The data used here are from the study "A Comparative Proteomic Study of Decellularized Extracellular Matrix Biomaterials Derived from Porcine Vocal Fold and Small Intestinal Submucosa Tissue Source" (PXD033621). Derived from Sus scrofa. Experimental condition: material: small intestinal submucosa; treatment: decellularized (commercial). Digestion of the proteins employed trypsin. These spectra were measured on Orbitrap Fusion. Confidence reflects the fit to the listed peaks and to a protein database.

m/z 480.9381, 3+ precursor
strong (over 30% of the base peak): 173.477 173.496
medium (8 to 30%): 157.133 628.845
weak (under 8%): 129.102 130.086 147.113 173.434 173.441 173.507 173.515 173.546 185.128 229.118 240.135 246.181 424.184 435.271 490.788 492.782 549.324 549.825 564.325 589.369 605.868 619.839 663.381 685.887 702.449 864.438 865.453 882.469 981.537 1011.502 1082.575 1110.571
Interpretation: ALEFVARNFFVK
P(correct): 0.90
Other contenders: none in contention
PTMs: none
Neutral mass: 1439.792 Da
Order not shown by the fragments: A1-L2, V5-F10
Ions assigned: 129.102 (y(1)-H2O); 130.086 (y(1)-NH3); 147.113 (y(1)); 157.133 (a(2)); 185.128 (b(2)); 246.181 (y(2)); 490.788 (y(8)++); 564.325 (y(9)++); 619.839 (y(10)-H2O++); 628.845 (y(10)++)